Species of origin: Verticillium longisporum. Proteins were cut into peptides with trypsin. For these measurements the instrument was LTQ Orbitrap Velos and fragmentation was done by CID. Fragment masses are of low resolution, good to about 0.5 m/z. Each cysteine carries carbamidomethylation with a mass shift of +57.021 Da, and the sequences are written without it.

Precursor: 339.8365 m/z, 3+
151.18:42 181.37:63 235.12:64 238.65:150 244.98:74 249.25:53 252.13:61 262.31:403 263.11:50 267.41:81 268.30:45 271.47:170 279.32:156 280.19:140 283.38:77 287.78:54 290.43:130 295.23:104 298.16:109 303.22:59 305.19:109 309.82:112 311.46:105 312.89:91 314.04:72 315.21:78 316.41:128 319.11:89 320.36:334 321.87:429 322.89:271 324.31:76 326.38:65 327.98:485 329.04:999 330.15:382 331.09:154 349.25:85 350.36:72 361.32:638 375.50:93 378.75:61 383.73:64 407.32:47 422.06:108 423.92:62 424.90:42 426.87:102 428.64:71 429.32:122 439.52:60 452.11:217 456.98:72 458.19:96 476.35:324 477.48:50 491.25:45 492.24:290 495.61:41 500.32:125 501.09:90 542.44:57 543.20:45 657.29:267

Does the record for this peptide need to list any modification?
The answer is no.

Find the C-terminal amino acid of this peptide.
R (arginine).

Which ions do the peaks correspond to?
329.04 b6²⁺
361.32 y3
262.31 y2
320.36 b6-H2O²⁺
476.35 y4
657.29 b6
238.65 y4²⁺
429.32 b4
295.23 y5²⁺
423.92 y7²⁺
542.44 b5
477.48 y4 iso1

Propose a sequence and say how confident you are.
NGEQLDVSR (99%)

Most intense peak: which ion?
That's b6²⁺ at m/z 329.04, in other words the first 6 residues (NGEQLD), charge 2+.